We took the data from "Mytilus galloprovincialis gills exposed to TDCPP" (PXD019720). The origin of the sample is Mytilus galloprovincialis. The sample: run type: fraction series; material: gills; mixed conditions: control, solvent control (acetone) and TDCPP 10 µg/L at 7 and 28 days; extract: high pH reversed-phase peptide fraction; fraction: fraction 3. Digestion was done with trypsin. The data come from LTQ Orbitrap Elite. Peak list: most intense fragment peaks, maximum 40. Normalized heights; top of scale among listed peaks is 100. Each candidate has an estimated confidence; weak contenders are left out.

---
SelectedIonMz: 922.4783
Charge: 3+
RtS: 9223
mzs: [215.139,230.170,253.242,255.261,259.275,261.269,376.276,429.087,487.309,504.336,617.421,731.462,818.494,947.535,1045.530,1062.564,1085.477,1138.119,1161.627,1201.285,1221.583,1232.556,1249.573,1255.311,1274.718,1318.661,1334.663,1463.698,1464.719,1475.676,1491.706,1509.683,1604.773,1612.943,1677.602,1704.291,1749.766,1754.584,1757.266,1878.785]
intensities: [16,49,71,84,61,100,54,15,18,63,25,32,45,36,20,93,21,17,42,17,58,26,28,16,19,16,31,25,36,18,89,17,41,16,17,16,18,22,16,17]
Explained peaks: [(230.17, "tag ion"), (376.28, "y1"), (487.31, "y2-NH3"), (504.34, "y2"), (617.42, "y3"), (731.46, "y4"), (818.49, "y5"), (947.54, "y6"), (1045.53, "y7-NH3"), (1062.56, "y7"), (1085.48, "b8-NH3"), (1161.63, "y8"), (1221.58, "a9"), (1232.56, "b9-NH3"), (1249.57, "b9"), (1274.72, "y9"), (1491.71, "b11"), (1604.77, "b12")]
Proposed sequence: [+229.1629]-EGRPSGEC[+57.0215]FIELVDESNLQK[+229.1629] - 0.99
Mods: a TMT 6/10/11-plex tag on the N-terminus, carbamidomethylation on C8 and a TMT 6/10/11-plex tag on K20; Mass error: +0.8 ppm; Share of listed intensity explained: 53%; Cleavages seen: 10 of 19; Source protein: Heterogeneous nuclear ribonucleoprotein F/H (MGAL_10B079349, A0A8B6DV60); Organism: Mytilus galloprovincialis; Observed mass: 2764.413 Da